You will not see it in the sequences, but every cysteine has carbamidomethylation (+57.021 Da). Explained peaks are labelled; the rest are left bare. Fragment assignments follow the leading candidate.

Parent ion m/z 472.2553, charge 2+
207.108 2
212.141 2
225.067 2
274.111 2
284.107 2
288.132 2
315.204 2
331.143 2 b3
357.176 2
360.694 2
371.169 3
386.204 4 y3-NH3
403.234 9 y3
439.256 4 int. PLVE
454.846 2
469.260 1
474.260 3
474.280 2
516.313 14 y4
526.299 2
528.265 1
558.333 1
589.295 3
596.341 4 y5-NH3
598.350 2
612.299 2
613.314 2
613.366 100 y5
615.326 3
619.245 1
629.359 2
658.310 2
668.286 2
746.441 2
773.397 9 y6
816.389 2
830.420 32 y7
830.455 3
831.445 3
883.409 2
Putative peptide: LGCPLVER
Estimated confidence: firm
Calculated mass: 942.4957 Da; Precursor error: +0.4 ppm; Intensity explained: 75%; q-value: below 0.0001; Organism: Schizosaccharomyces pombe

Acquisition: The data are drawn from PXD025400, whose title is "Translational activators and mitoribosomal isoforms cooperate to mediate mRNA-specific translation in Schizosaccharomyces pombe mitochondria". Origin (species): Schizosaccharomyces pombe 927. Experimental condition: material: mitochondria; extract: anti-cMyc immunoprecipitate. Proteins were subjected to digestion with trypsin. MS instrument: timsTOF Pro.